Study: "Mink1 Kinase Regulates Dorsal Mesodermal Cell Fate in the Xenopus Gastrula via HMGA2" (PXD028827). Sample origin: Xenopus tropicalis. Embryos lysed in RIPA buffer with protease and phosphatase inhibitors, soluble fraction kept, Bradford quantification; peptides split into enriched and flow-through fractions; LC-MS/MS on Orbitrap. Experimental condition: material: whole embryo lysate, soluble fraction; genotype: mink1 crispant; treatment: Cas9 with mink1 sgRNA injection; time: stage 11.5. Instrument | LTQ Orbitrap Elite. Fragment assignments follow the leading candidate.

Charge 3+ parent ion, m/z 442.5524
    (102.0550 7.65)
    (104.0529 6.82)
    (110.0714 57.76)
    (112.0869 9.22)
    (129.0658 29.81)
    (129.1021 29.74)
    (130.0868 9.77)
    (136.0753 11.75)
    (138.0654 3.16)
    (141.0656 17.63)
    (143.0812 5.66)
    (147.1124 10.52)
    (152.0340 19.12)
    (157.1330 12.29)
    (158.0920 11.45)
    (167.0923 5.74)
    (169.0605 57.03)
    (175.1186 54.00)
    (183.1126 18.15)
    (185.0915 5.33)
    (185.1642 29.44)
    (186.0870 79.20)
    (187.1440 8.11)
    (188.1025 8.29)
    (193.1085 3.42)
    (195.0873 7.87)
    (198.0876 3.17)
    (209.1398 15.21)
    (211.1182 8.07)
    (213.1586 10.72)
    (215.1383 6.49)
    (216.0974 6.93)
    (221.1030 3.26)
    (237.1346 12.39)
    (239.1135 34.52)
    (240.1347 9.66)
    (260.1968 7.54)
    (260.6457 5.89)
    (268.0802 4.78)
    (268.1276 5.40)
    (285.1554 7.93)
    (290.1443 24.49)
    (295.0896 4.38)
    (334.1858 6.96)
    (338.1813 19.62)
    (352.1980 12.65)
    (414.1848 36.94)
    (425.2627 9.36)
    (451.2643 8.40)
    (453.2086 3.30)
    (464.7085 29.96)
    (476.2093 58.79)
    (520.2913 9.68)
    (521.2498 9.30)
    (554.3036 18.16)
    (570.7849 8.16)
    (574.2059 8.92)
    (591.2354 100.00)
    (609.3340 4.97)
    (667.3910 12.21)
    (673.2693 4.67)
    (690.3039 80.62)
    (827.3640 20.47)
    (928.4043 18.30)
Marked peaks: {"175.12": "y1+ +R", "290.14": "y2+ +D", "476.21": "y4+ +GE", "591.24": "y5+ +N(deam)", "690.30": "y6+ +V", "827.36": "y7+ +H", "414.18": "y7++", "928.40": "y8+ +T", "464.71": "y8++", "521.25": "y9++ +I", "570.78": "y10++ +V", "186.09": "b2+ +GQ", "285.16": "b3+ +V", "574.21": "y5-NH3+", "169.06": "b2-NH3+", "268.13": "b3-NH3+", "158.09": "a2+", "185.16": "VI-CO internal", "187.14": "IT-CO internal", "209.14": "HV-CO internal", "211.12": "TH-CO internal", "213.16": "VI internal", "215.14": "IT internal", "221.10": "TH-H2O internal", "237.13": "HV internal", "239.11": "TH internal", "334.19": "ITH-H2O internal", "338.18": "THV internal", "352.20": "ITH internal", "451.26": "VITH internal", "453.21": "THVN(deam) internal", "102.06": "imm(E)", "110.07": "imm(H)", "112.09": "imm(R-NH3)"}
Interpretation: GQVITHVN(deam)GEDR (99%)
Calculated monoisotopic mass: 1324.6371 Da
Mass error: -1.3 ppm
Share of listed intensity explained: 74%
Protein match: Succinate dehydrogenase [ubiquinone] flavoprotein subunit, mitochondrial (sdha, Q28ED0)
Protein positions: 422-433
Species: Xenopus tropicalis